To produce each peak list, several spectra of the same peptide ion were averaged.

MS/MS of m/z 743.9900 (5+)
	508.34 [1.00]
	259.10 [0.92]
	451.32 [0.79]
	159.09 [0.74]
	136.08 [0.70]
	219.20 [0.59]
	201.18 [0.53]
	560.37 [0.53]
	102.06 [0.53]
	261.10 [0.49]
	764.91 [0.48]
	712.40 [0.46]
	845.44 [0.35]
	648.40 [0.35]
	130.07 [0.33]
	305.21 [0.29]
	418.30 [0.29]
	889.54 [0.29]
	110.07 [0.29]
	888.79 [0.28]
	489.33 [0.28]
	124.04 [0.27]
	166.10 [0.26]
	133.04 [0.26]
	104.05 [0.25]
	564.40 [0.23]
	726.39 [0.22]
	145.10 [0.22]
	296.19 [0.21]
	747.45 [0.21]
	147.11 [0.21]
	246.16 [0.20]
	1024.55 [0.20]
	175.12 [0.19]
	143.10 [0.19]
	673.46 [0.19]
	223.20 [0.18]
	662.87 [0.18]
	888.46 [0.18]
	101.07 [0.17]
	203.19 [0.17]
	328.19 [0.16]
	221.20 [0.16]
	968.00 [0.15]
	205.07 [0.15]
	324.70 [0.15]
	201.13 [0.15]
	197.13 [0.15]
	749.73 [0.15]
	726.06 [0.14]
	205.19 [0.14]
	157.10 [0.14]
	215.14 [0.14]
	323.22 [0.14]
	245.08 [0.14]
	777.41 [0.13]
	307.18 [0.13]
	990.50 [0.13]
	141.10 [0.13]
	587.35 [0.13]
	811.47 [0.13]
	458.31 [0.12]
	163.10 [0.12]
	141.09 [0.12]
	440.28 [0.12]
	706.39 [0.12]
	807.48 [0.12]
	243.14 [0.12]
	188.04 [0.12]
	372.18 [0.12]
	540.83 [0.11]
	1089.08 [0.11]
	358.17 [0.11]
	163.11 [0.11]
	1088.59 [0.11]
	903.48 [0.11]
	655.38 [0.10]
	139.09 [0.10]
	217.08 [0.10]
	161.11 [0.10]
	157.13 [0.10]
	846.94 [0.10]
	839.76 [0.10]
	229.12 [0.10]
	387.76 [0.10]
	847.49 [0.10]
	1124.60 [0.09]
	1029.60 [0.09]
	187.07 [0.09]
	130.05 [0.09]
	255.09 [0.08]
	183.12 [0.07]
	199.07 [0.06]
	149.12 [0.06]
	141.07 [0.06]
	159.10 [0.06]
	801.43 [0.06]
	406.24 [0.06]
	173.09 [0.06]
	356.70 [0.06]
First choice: [iTRAQ8plex]-LAAITDWTAENVHHAIQATADELEVGM[Oxidation]GK[iTRAQ8plex]
Confidence: very high, 99%
PTMs: an iTRAQ 8-plex tag on the N-terminus, oxidation on M27 and an iTRAQ 8-plex tag on K29; Elemental formula: C148[13C]14H259N43[15N]2O52S; Calculated mass: 3714.9137 Da; Share of listed intensity explained: 45%; Cleavages seen: 16 of 28; From protein: Glutamate--tRNA ligase (gltX, P04805); Protein positions: 395-423; Taxon: Escherichia coli; Order not fixed by the main ion series: T5-D6, W7-A15, T19-D21, L23-E24
Peaks accounted for:
| m/z | ion |
|---|---|
| 101.07 | imm(Q) |
| 102.06 | imm(E) |
| 104.05 | imm(M) |
| 110.07 | imm(H) |
| 159.09 | imm(W) |
| 246.16 | y2-NH3++ |
| 296.19 | y3-CH4SO++ |
| 305.21 | cleaved tag |
| 324.70 | y4-CH4SO++ |
| 328.19 | y3++ |
| 356.70 | y4++ |
| 358.17 | int DEL |
| 372.18 | int ELE |
| 406.24 | y5++ |
| 418.30 | b1+ |
| 451.32 | y1+ |
| 489.33 | b2+ |
| 508.34 | y2+ |
| 560.37 | b3+ |
| 648.40 | y4-CH4SO+ |
| 655.38 | y3+ |
| 673.46 | b4+ |
| 712.40 | y4+ |
| 726.06 | b17+++ |
| 726.39 | b17+++ M+1 |
| 749.73 | b18+++ |
| 811.47 | y5+ |
| 845.44 | b21+++ |
| 888.46 | b22+++ |
| 888.79 | b22+++ M+1 |
| 889.54 | b6+ |
| 968.00 | b15++ |
| 1024.55 | b16++ |
| 1088.59 | b17++ |
| 1089.08 | b17++ M+1 |

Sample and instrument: Taxonomy: Escherichia coli. MS/MS fragmentation: HCD.